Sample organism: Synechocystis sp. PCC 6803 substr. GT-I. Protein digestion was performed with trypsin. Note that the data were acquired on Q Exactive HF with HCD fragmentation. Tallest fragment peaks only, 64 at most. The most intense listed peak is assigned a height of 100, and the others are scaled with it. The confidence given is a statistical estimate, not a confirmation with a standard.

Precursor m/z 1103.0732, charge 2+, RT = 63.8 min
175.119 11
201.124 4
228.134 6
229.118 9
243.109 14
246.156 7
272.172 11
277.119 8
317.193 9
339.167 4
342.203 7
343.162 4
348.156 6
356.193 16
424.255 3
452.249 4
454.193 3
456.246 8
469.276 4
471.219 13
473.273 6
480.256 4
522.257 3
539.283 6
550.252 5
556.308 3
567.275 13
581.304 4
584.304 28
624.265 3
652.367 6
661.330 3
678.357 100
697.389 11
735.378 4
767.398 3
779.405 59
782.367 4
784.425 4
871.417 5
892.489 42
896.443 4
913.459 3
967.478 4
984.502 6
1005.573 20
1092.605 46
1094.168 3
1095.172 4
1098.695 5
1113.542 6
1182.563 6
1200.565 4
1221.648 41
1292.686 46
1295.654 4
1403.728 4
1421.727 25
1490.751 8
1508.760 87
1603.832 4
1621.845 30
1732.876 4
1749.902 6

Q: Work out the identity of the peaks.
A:
175.119 → y1+
246.156 → y2+
317.193 → y3+
480.256 → y4+
581.304 → y5+
678.357 → y6+
779.405 → y7+
892.489 → y8+
1005.573 → y9+
1092.605 → y10+
1221.648 → y11+
1292.686 → y12+
1421.727 → y13+
1508.760 → y14+
1621.845 → y15+
1749.902 → y16+
229.118 → b2+
342.203 → b3+
456.246 → b4+
584.304 → b5+
697.389 → b6+
784.425 → b7+
913.459 → b8+
984.502 → b9+
1113.542 → b10+
1200.565 → b11+
661.330 → y6-NH3+
1403.728 → y13-H2O+
1490.751 → y14-H2O+
1603.832 → y15-H2O+
1732.876 → y16-NH3+
567.275 → b5-NH3+
767.398 → b7-NH3+
896.443 → b8-NH3+
967.478 → b9-NH3+
1182.563 → b11-H2O+
1295.654 → b12-H2O+
201.124 → a2+
556.308 → a5+
228.134 → internal-LN
243.109 → internal-NQ
343.162 → internal-DLN
356.193 → internal-LNQ
469.276 → internal-LNQL
471.219 → internal-DLNQ

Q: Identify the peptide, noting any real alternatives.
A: IDLNQLSEAESLLTPTYAAR
Estimated confidence: secure, 99%
Competing matches: nothing close

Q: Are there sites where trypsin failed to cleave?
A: No.

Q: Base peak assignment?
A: It is y6+ at m/z 678.357: the last 6 residues (PTYAAR), charge 1+.

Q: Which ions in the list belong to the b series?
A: b2, b3, b4, b5, b6, b7, b8, b9, b10 and b11.

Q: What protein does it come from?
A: Glutamate decarboxylase (gad, P73043), residues 6 to 25.